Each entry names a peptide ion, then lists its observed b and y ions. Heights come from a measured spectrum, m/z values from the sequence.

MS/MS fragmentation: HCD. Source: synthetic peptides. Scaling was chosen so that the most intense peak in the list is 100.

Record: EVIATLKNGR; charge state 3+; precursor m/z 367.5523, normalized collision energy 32
• 175.119; 57.2 "y1"
• 232.140; 9.3 "y2"
• 237.643; 9.9 "y4++"
• 294.185; 17.8 "y5++"
• 344.709; 37.3 "y6++"
• 346.183; 53.2 "y3"
• 380.227; 52.1 "y7++"
• 436.769; 12.3 "y8++"
• 474.278; 100.0 "y4"
• 587.362; 51.2 "y5"
• 688.410; 37.5 "y6"
• 759.447; 28.8 "y7"

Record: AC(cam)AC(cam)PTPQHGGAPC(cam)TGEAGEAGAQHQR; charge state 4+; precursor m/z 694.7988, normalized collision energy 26
• 175.119; 2.1 "y1"
• 220.622; 1.5 "y3++"
• 232.075; 49.7 "b2"
• 303.112; 24.6 "b3"
• 303.178; 5.5 "y2"
• 384.199; 4.6 "y7++"
• 440.236; 2.1 "y3"
• 463.143; 18.6 "b4"
• 477.231; 4.6 "y9++"
• 512.750; 4.4 "y10++"
• 523.567; 7.3 "y15+++"
• 605.782; 1.6 "y12++"
• 630.947; 3.8 "y19+++"
• 656.305; 2.1 "y13++"
• 661.243; 2.3 "b6"
• 696.354; 9.4 "y6"
• 705.984; 27.2 "y21+++"
• 739.667; 5.9 "y22+++"
• 767.391; 7.9 "y7"
• 772.017; 100.0 "y23+++"
• 784.847; 9.1 "y15++"
• 820.366; 8.0 "y16++"
• 825.361; 52.6 "y24+++"
• 848.876; 2.3 "y17++"
• 849.040; 77.7 "y25+++"
• 877.387; 8.2 "y18++"
• 945.917; 3.7 "y19++"
• 953.455; 9.4 "y9"
• 1024.492; 4.9 "y10"
• 1058.472; 6.8 "y21++"
• 1157.522; 5.0 "y23++"

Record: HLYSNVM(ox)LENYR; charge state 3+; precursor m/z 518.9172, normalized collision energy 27
• 175.119; 5.9 "y1"
• 251.126; 0.5 "b4++"
• 251.150; 15.2 "b2"
• 308.148; 2.2 "b5++"
• 338.182; 4.7 "y2"
• 347.680; 5.8 "y5++"
• 357.682; 13.4 "b6++"
• 414.214; 8.0 "b3"
• 421.197; 17.5 "y6++"
• 431.200; 15.6 "b7++"
• 452.225; 26.1 "y3"
• 470.731; 9.1 "y7++"
• 487.742; 1.9 "b8++"
• 501.246; 6.7 "b4"
• 552.263; 0.8 "b9++"
• 581.268; 56.8 "y4"
• 615.289; 78.4 "b5"
• 694.352; 100.0 "y5"
• 714.357; 65.6 "b6"
• 841.387; 43.5 "y6"
• 861.392; 16.7 "b7"
• 940.456; 0.7 "y7"
• 974.476; 1.7 "b8"

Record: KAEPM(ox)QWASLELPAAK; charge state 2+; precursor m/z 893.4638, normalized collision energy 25
• 147.113; 9.7 "y1"
• 200.139; 5.6 "b2"
• 218.150; 13.6 "y2"
• 289.187; 3.6 "y3"
• 329.182; 39.9 "b3"
• 386.240; 100.0 "y4"
• 426.235; 0.8 "b4"
• 479.726; 0.6 "b8++"
• 499.324; 24.3 "y5"
• 523.242; 1.1 "b9++"
• 573.270; 2.5 "b5"
• 579.784; 1.6 "b10++"
• 628.366; 8.0 "y6"
• 644.306; 8.1 "b11++"
• 680.850; 0.7 "y12++"
• 700.848; 5.7 "b12++"
• 701.329; 6.0 "b6"
• 729.376; 38.7 "y13++"
• 741.451; 3.6 "y7"
• 749.374; 3.4 "b13++"
• 784.893; 4.4 "b14++"
• 793.898; 5.5 "y14++"
• 820.411; 6.5 "b15++"
• 828.483; 10.3 "y8"
• 829.416; 3.9 "y15++"
• 887.408; 7.1 "b7"
• 899.520; 14.8 "y9"
• 958.445; 5.6 "b8"
• 1045.477; 1.7 "b9"
• 1085.599; 7.9 "y10"
• 1158.561; 3.7 "b10"
• 1213.658; 3.6 "y11"
• 1287.604; 13.0 "b11"
• 1360.693; 0.8 "y12"
• 1400.688; 29.1 "b12"
• 1457.746; 17.2 "y13"
• 1568.778; 2.6 "b14"
• 1586.788; 1.4 "y14"
• 1639.815; 2.4 "b15"
• 1657.825; 2.0 "y15"

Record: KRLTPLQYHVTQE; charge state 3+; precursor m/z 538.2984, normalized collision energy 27
• 148.060; 78.4 "y1"
• 250.171; 2.3 "b4++"
• 276.119; 13.0 "y2"
• 285.203; 3.1 "b2"
• 298.698; 17.9 "b5++"
• 355.240; 58.7 "b6++"
• 377.167; 7.7 "y3"
• 398.287; 0.8 "b3"
• 419.269; 27.8 "b7++"
• 452.712; 1.3 "y7++"
• 476.235; 1.3 "y4"
• 499.335; 13.1 "b4"
• 500.801; 4.7 "b8++"
• 557.780; 2.0 "y9++"
• 569.330; 62.2 "b9++"
• 613.294; 3.1 "y5"
• 618.864; 78.6 "b10++"
• 669.388; 100.0 "b11++"
• 709.472; 11.0 "b6"
• 733.417; 84.8 "b12++"
• 776.357; 9.4 "y6"
• 837.531; 3.8 "b7"
• 904.416; 7.5 "y7"

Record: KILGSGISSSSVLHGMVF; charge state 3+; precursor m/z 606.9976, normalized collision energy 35
• 166.086; 100.0 "y1"
• 242.186; 5.8 "b2"
• 265.155; 15.7 "y2"
• 335.218; 0.6 "b7++"
• 355.270; 5.1 "b3"
• 378.734; 3.2 "b8++"
• 412.292; 1.8 "b4"
• 445.234; 0.3 "y8++"
• 453.217; 0.6 "y4"
• 499.324; 2.0 "b5"
• 556.345; 14.2 "b6"
• 590.276; 4.1 "y5"
• 669.429; 9.8 "b7"
• 683.888; 9.2 "b14++"
• 712.399; 40.4 "b15++"
• 756.461; 2.9 "b8"
• 777.919; 14.3 "b16++"
• 802.428; 1.2 "y7"
• 827.453; 4.9 "b17++"
• 843.493; 1.4 "b9"
• 889.460; 2.8 "y8"
• 930.525; 0.6 "b10"
• 976.492; 2.0 "y9"
• 1017.557; 1.2 "b11"
• 1063.524; 1.3 "y10"
• 1116.626; 2.1 "b12"
• 1150.556; 1.0 "y11"
• 1229.710; 2.9 "b13"

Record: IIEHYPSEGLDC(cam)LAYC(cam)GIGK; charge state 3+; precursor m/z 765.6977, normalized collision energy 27
• 147.113; 3.5 "y1"
• 204.134; 34.8 "y2"
• 227.175; 6.7 "b2"
• 317.218; 4.6 "y3"
• 349.171; 2.7 "y6++"
• 356.218; 0.8 "b3"
• 374.240; 18.3 "y4"
• 384.689; 1.6 "y7++"
• 441.231; 3.3 "y8++"
• 485.237; 2.0 "b8++"
• 493.277; 5.2 "b4"
• 513.748; 10.6 "b9++"
• 521.246; 9.5 "y9++"
• 534.270; 27.0 "y5"
• 570.290; 8.0 "b10++"
• 578.760; 2.0 "y10++"
• 627.804; 18.7 "b11++"
• 635.302; 0.6 "y11++"
• 656.340; 22.9 "b5"
• 663.813; 1.1 "y12++"
• 697.334; 65.0 "y6"
• 707.819; 15.8 "b12++"
• 728.334; 0.8 "y13++"
• 753.393; 2.0 "b6"
• 764.361; 5.0 "b13++"
• 768.371; 100.0 "y7"
• 799.880; 5.7 "b14++"
• 820.376; 2.6 "y15++"
• 840.425; 3.7 "b7"
• 881.455; 31.4 "y8"
• 901.908; 0.8 "y16++"
• 961.427; 0.8 "b16++"
• 969.468; 11.4 "b8"
• 989.937; 1.5 "b17++"
• 1026.489; 28.1 "b9"
• 1034.959; 1.4 "y18++"
• 1041.486; 18.8 "y9"
• 1091.501; 1.1 "y19++"
• 1139.573; 13.6 "b10"
• 1156.513; 18.3 "y10"
• 1254.600; 16.6 "b11"
• 1326.618; 1.8 "y12"
• 1414.631; 8.3 "b12"
• 1527.715; 1.7 "b13"
• 1598.752; 2.4 "b14"

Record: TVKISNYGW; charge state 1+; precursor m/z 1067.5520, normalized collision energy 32
• 201.123; 15.4 "b2"
• 205.097; 9.1 "y1"
• 262.119; 8.9 "y2"
• 329.218; 40.9 "b3"
• 425.182; 15.1 "y3"
• 442.302; 100.0 "b4"
• 529.334; 29.3 "b5"
• 643.377; 22.3 "b6"
• 739.341; 8.0 "y6"
• 806.441; 33.4 "b7"
• 863.462; 11.1 "b8"
• 867.436; 53.3 "y7"

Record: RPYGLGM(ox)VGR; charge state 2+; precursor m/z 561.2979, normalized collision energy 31
• 175.119; 70.2 "y1"
• 232.140; 9.2 "y2"
• 254.161; 18.3 "b2"
• 331.209; 15.6 "y3"
• 396.197; 22.2 "b7++"
• 417.224; 7.3 "b3"
• 474.242; 11.4 "b9++"
• 474.246; 11.4 "b4"
• 483.247; 18.1 "y9++"
• 587.330; 6.8 "b5"
• 644.352; 21.0 "b6"
• 705.371; 17.5 "y7"
• 791.387; 36.2 "b7"
• 868.435; 21.6 "y8"
• 890.455; 20.9 "b8"
• 947.477; 32.0 "b9"
• 965.487; 100.0 "y9"

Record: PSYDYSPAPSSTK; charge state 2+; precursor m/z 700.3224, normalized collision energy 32
• 147.113; 4.6 "y1"
• 185.092; 49.7 "b2"
• 248.160; 5.9 "y2"
• 335.193; 7.1 "y3"
• 344.187; 1.8 "y7++"
• 348.155; 9.7 "b3"
• 387.703; 0.3 "y8++"
• 422.225; 5.5 "y4"
• 463.182; 56.6 "b4"
• 469.235; 0.3 "y9++"
• 519.277; 95.0 "y5"
• 590.314; 11.1 "y6"
• 626.246; 10.4 "b5"
• 687.367; 100.0 "y7"
• 713.278; 8.6 "b6"
• 774.399; 63.5 "y8"
• 810.330; 1.2 "b7"
• 881.368; 6.7 "b8"
• 937.463; 38.5 "y9"
• 1052.490; 36.9 "y10"
• 1065.452; 0.4 "b10"
• 1152.484; 0.3 "b11"
• 1215.553; 34.3 "y11"
• 1302.585; 35.8 "y12"

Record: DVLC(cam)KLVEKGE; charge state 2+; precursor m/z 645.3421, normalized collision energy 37
• 148.060; 13.4 "y1"
• 205.082; 16.3 "y2"
• 215.103; 100.0 "b2"
• 328.187; 28.6 "b3"
• 333.177; 63.8 "y3"
• 401.737; 4.4 "y7++"
• 462.219; 33.5 "y4"
• 481.752; 21.6 "y8++"
• 488.217; 11.9 "b4"
• 538.294; 19.1 "y9++"
• 561.288; 31.5 "y5"
• 571.816; 4.6 "b10++"
• 587.829; 4.1 "y10++"
• 616.312; 7.2 "b5"
• 674.372; 31.9 "y6"
• 729.396; 35.1 "b6"
• 802.467; 34.5 "y7"
• 828.465; 15.0 "b7"
• 957.507; 7.1 "b8"
• 962.498; 35.2 "y8"
• 1075.582; 21.1 "y9"